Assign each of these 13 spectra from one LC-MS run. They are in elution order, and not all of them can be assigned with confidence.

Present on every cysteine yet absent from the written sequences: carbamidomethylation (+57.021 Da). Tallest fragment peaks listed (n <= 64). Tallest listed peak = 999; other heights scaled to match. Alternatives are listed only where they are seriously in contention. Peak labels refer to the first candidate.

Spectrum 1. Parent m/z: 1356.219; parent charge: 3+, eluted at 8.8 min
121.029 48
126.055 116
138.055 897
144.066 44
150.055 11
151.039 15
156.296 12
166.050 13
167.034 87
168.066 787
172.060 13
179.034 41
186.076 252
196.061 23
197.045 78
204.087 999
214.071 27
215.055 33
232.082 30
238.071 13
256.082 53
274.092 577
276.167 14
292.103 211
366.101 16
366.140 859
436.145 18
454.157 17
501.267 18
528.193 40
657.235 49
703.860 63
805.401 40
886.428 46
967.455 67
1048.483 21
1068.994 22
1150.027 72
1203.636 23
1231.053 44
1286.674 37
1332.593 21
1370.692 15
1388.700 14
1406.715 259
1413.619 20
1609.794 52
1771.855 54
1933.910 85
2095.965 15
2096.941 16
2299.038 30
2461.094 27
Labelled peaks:
276.17  y2
501.27  b4
138.06  oxonium HexNAc fragment
144.07  oxonium HexNAc fragment
168.07  oxonium HexNAc-2H2O
186.08  oxonium HexNAc-H2O
204.09  oxonium HexNAc
274.09  oxonium NeuAc-H2O
292.10  oxonium NeuAc
366.14  oxonium HexHexNAc
528.19  oxonium Hex2HexNAc
657.24  oxonium HexHexNAcNeuAc
703.86  Y1++
805.40  Y2++
886.43  Y3++
967.46  Y4++
1048.48  Y5++
1203.64  Y0
1406.72  Y1
1609.79  Y2
1771.86  Y3
1933.91  Y4
2095.97  Y5
Match: KKEDALN(+2861.00)ETR with an M+2 precursor (prob. 90%)

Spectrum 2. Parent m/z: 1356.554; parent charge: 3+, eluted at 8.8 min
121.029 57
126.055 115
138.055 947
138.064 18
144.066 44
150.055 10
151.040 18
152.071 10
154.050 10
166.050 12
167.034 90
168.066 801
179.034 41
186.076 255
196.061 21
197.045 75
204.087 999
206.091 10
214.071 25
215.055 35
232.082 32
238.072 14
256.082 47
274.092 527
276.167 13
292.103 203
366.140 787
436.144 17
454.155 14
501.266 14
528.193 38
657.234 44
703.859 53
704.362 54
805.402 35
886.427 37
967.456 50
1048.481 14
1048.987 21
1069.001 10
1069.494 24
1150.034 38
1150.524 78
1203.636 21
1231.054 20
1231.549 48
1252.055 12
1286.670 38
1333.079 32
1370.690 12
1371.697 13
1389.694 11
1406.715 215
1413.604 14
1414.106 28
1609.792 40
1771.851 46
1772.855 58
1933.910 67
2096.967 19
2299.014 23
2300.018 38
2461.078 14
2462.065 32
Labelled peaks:
276.17  y2
501.27  b4
138.06  oxonium HexNAc fragment
144.07  oxonium HexNAc fragment
168.07  oxonium HexNAc-2H2O
186.08  oxonium HexNAc-H2O
204.09  oxonium HexNAc
366.14  oxonium HexHexNAc
528.19  oxonium Hex2HexNAc
703.86  Y1++
805.40  Y2++
886.43  Y3++
967.46  Y4++
1048.48  Y5++
1203.64  Y0
1406.72  Y1
1609.79  Y2
1771.85  Y3
1933.91  Y4
704.36  Y1++ iso1
1048.99  Y5++ iso1
1772.86  Y3 iso1
Match: KKEDALNETR plus an N-glycan near 2864 Da; its composition is open (prob. 90%)

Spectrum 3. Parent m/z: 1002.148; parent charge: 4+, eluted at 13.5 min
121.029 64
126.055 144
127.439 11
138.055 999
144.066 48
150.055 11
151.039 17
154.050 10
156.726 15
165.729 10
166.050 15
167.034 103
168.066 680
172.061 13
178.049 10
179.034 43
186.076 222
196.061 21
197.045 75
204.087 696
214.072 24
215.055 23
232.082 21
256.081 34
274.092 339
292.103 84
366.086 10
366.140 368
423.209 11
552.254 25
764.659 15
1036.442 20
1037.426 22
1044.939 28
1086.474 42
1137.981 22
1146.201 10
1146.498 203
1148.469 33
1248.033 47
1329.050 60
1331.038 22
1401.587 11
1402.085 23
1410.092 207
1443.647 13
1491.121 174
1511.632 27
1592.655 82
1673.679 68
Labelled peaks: none made
Match: unidentified

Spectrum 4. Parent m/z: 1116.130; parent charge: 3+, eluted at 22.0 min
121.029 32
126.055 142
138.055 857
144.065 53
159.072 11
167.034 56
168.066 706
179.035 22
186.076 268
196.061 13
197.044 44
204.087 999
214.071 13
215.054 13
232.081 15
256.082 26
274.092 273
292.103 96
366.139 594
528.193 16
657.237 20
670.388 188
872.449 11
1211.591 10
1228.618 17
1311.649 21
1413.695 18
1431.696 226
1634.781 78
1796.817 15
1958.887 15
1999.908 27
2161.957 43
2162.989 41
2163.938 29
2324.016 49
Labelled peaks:
670.39  y6
872.45  y8
138.06  oxonium HexNAc fragment
144.07  oxonium HexNAc fragment
168.07  oxonium HexNAc-2H2O
186.08  oxonium HexNAc-H2O
204.09  oxonium HexNAc
274.09  oxonium NeuAc-H2O
292.10  oxonium NeuAc
366.14  oxonium HexHexNAc
528.19  oxonium Hex2HexNAc
657.24  oxonium HexHexNAcNeuAc
1228.62  Y0
1431.70  Y1
1634.78  Y2
1796.82  Y3
1958.89  Y4
Match: EN(+2116.76)ISDPTSPLR with an M+1 precursor (prob. 90%)

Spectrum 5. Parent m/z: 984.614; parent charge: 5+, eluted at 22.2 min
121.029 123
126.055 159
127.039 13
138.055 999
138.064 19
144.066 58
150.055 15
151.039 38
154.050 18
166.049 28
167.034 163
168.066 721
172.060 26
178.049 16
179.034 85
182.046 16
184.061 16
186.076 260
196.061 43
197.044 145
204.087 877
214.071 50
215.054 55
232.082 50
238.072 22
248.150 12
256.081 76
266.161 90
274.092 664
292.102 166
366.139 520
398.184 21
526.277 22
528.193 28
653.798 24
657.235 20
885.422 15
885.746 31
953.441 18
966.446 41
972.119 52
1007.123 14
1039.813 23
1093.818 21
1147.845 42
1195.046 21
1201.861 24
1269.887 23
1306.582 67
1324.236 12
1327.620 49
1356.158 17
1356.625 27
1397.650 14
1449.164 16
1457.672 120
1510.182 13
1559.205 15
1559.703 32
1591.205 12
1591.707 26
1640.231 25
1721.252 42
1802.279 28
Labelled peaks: none made
Match: unknown

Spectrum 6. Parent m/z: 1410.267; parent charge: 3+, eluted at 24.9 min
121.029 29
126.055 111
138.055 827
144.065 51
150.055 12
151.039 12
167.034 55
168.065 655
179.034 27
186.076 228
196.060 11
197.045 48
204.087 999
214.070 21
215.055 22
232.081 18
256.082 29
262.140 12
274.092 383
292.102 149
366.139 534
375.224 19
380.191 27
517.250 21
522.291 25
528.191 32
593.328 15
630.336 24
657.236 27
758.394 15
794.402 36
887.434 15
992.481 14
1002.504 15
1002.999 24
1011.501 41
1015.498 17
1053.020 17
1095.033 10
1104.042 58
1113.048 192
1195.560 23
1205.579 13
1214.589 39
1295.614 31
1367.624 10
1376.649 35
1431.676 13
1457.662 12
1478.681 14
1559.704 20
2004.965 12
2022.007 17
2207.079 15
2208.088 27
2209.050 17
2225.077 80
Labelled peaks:
262.14  y2
375.22  y3
522.29  y4
593.33  y5
794.40  y7
380.19  b3
517.25  b4
630.34  b5
758.39  b6
887.43  b7
1015.50  b8
138.06  oxonium HexNAc fragment
144.07  oxonium HexNAc fragment
168.07  oxonium HexNAc-2H2O
186.08  oxonium HexNAc-H2O
204.09  oxonium HexNAc
274.09  oxonium NeuAc-H2O
292.10  oxonium NeuAc
366.14  oxonium HexHexNAc
528.19  oxonium Hex2HexNAc
657.24  oxonium HexHexNAcNeuAc
1011.50  Y0++
1113.05  Y1++
1214.59  Y2++
1295.61  Y3++
1376.65  Y4++
1457.66  Y5++
2022.01  Y0
2225.08  Y1
Match: ELHHLQEQN(+2204.77)VSNAFLDK with an M+2 precursor (prob. 90%)

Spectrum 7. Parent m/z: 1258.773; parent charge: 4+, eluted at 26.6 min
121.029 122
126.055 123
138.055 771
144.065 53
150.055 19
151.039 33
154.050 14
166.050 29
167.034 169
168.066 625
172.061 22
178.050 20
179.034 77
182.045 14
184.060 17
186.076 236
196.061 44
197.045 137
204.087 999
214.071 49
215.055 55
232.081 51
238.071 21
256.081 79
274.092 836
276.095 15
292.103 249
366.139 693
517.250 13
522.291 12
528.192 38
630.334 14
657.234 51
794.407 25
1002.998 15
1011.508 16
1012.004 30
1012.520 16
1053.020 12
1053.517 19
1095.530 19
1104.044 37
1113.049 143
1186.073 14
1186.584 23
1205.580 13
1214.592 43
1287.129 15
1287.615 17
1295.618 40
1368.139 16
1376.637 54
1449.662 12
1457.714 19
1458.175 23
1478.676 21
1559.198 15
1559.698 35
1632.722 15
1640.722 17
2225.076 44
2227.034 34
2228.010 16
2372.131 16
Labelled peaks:
522.29  y4
794.41  y7
517.25  b4
630.33  b5
138.06  oxonium HexNAc fragment
144.07  oxonium HexNAc fragment
168.07  oxonium HexNAc-2H2O
186.08  oxonium HexNAc-H2O
204.09  oxonium HexNAc
366.14  oxonium HexHexNAc
528.19  oxonium Hex2HexNAc
1011.51  Y0++
1113.05  Y1++
1186.07  Y1+Fuc++
1214.59  Y2++
1287.62  Y2+Fuc++
1295.62  Y3++
1376.64  Y4++
2225.08  Y1
1012.00  Y0++ iso1
1186.58  Y1+Fuc++ iso1
Match: ELHHLQEQNVSNAFLDK with an N-glycan of about 3010 Da, composition not settled (prob. 90%)

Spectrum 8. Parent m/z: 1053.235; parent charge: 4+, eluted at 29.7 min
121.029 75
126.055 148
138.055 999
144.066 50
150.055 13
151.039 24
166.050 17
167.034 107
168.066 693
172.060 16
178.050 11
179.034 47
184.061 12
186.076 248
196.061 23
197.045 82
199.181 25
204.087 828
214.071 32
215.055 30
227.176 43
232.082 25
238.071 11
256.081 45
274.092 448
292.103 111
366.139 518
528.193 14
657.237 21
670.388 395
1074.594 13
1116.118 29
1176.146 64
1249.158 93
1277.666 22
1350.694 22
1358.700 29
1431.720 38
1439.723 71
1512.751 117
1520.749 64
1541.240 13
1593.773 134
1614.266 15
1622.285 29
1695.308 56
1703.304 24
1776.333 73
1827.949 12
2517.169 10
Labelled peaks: none made
Match: no confident match

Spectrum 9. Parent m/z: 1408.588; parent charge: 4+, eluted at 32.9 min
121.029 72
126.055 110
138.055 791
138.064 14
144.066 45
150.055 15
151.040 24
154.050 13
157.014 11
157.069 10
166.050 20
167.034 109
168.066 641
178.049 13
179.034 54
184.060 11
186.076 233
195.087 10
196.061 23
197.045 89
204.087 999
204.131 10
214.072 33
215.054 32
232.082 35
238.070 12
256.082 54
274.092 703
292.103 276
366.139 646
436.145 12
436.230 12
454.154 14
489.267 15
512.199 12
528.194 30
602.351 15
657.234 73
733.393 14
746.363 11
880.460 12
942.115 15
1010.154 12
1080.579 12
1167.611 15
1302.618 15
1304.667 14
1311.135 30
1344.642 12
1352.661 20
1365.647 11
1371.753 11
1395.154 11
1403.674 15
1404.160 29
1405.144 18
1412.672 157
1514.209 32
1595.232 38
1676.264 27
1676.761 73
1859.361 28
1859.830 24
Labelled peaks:
489.27  y4
602.35  y5
733.39  y6
880.46  y7
1080.58  y9
1167.61  y10
1304.67  y11
195.09  b2
436.23  b4
746.36  b6
138.06  oxonium HexNAc fragment
144.07  oxonium HexNAc fragment
168.07  oxonium HexNAc-2H2O
186.08  oxonium HexNAc-H2O
204.09  oxonium HexNAc
366.14  oxonium HexHexNAc
512.20  oxonium HexHexNAcFuc
528.19  oxonium Hex2HexNAc
942.12  Y1+++
1311.14  Y0++
1412.67  Y1++
1514.21  Y2++
1595.23  Y3++
1676.26  Y4++
1676.76  Y4++ iso1
Match: HGIQYFNNNTQHSSLFMLNEVK carrying about 3010 Da of N-glycan of unsettled composition (prob. 90%)

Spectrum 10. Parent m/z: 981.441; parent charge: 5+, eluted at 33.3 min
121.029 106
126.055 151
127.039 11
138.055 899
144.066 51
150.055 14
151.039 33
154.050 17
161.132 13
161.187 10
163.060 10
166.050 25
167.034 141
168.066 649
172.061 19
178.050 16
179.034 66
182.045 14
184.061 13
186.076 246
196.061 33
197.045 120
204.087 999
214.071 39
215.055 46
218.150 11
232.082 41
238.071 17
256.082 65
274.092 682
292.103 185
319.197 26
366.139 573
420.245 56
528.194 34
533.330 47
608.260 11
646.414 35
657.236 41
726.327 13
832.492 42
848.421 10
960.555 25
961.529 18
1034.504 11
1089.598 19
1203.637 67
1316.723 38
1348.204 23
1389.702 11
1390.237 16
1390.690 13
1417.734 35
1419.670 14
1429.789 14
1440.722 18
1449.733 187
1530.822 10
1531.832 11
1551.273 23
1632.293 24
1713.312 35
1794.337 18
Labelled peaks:
218.15  y2
319.20  y3
420.25  y4
533.33  y5
646.41  y6
832.49  y7
960.56  y8
1089.60  y9
1203.64  y10
1316.72  y11
608.26  b5
138.06  oxonium HexNAc fragment
144.07  oxonium HexNAc fragment
168.07  oxonium HexNAc-2H2O
186.08  oxonium HexNAc-H2O
204.09  oxonium HexNAc
274.09  oxonium NeuAc-H2O
292.10  oxonium NeuAc
366.14  oxonium HexHexNAc
528.19  oxonium Hex2HexNAc
657.24  oxonium HexHexNAcNeuAc
1348.20  Y0++
1449.73  Y1++
1551.27  Y2++
1632.29  Y3++
Match: M(+15.99)VSHHNLTTGATLINEQWLLTTAK carrying about 2206 Da of N-glycan of unsettled composition, taking the precursor as the M+2 isotope peak (prob. 90%)

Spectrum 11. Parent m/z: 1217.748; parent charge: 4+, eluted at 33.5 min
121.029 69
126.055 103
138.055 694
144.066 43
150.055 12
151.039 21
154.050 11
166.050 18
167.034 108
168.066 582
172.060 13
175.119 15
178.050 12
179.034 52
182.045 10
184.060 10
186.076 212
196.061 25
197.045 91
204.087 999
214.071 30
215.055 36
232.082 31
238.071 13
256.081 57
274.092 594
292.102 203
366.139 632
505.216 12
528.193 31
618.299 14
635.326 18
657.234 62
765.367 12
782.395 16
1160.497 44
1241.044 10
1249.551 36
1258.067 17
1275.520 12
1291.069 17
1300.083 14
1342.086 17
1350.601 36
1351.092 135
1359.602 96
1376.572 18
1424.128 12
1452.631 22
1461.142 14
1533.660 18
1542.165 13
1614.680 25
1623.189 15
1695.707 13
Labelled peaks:
175.12  y1
1160.50  y9
1275.52  y10
1376.57  y11
635.33  b5
782.40  b6
505.22  b4-NH3
618.30  b5-NH3
765.37  b6-NH3
138.06  oxonium HexNAc fragment
144.07  oxonium HexNAc fragment
168.07  oxonium HexNAc-2H2O
186.08  oxonium HexNAc-H2O
204.09  oxonium HexNAc
366.14  oxonium HexHexNAc
528.19  oxonium Hex2HexNAc
1258.07  Y0++
1359.60  Y1++
1461.14  Y2++
1542.17  Y3++
1623.19  Y4++
Match: QQQHLFGSNVTDCSGNFCLFR plus an N-glycan near 2353 Da; its composition is open (prob. 90%)

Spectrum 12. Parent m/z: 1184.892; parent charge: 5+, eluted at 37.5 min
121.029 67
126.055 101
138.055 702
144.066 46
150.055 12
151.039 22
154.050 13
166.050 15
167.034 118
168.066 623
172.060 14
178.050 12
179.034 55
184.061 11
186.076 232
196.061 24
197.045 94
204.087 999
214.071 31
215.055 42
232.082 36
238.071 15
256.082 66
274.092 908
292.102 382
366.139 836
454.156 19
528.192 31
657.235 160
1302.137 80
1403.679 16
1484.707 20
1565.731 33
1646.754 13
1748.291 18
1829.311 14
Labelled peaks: none made
Match: unknown

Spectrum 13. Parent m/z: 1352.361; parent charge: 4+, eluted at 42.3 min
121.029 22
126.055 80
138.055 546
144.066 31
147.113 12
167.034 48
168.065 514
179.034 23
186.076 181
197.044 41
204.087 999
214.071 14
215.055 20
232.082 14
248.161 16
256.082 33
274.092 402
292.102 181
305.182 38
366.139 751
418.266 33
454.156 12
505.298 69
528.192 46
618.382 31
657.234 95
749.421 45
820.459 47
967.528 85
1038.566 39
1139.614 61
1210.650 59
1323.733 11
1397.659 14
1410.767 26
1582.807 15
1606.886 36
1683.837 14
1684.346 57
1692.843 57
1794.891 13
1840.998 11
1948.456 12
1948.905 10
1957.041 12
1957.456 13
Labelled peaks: none made
Match: unidentified

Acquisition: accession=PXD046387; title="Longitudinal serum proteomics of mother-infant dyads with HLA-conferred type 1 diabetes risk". Species: Homo sapiens. Recorded for this sample: material: serum; clinical group: HLA-conferred type 1 diabetes risk; time: time of delivery. Peptides were produced with trypsin as the protease. Mass spectrometer Q Exactive HF, fragmentation HCD.